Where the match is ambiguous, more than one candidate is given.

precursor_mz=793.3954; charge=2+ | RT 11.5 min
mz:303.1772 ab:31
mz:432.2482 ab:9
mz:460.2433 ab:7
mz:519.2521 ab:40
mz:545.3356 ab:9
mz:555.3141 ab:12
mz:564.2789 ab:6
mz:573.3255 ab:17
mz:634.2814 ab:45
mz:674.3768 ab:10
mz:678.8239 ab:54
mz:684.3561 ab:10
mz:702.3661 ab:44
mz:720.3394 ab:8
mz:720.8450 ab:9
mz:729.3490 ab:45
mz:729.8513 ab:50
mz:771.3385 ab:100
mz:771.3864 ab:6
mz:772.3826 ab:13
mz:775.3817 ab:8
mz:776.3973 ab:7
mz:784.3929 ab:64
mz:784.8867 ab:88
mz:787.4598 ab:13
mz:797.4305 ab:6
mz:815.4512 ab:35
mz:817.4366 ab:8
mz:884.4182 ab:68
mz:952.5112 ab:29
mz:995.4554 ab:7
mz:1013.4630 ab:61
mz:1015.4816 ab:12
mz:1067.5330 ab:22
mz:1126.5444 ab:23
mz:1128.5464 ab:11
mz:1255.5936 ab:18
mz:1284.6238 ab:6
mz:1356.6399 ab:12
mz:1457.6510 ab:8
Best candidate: KTTELELHDSEQR [near certain, 99%]
Mods: none
Formula: C65H108N20O26
Calculated monoisotopic mass: 1584.7744 Da
Precursor mass error: +1.2 ppm
Matched intensity: 90%
Neutral mass: 1584.776 Da
What each peak is:
mz:303.1772 ab:31 y2
mz:432.2482 ab:9 a4
mz:460.2433 ab:7 b4
mz:519.2521 ab:40 y4
mz:545.3356 ab:9 ?
mz:555.3141 ab:12 b5-H2O
mz:564.2789 ab:6 ?
mz:573.3255 ab:17 b5
mz:634.2814 ab:45 y5
mz:674.3768 ab:10 a6
mz:678.8239 ab:54 y11²⁺
mz:684.3561 ab:10 b6-H2O
mz:702.3661 ab:44 b6
mz:720.3394 ab:8 y12-H2O²⁺
mz:720.8450 ab:9 y12-H2O²⁺+i
mz:729.3490 ab:45 y12²⁺
mz:729.8513 ab:50 y12²⁺+i
mz:771.3385 ab:100 y6
mz:771.3864 ab:6 ?
mz:772.3826 ab:13 ?
mz:775.3817 ab:8 ?
mz:776.3973 ab:7 ?
mz:784.3929 ab:64 parent-H2O²⁺
mz:784.8867 ab:88 parent-NH3²⁺
mz:787.4598 ab:13 a7
mz:797.4305 ab:6 ?
mz:815.4512 ab:35 b7
mz:817.4366 ab:8 ?
mz:884.4182 ab:68 y7
mz:952.5112 ab:29 b8
mz:995.4554 ab:7 y8-H2O
mz:1013.4630 ab:61 y8
mz:1015.4816 ab:12 ?
mz:1067.5330 ab:22 b9
mz:1126.5444 ab:23 y9
mz:1128.5464 ab:11 ?
mz:1255.5936 ab:18 y10
mz:1284.6238 ab:6 ?
mz:1356.6399 ab:12 y11
mz:1457.6510 ab:8 ?

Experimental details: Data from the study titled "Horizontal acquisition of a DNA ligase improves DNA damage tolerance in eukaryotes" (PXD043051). Sample source (organism): Adineta vaga. Conditions of this sample: material: whole animal soluble protein extract. The peptides come from proteins digested with trypsin. Data acquired on timsTOF Pro.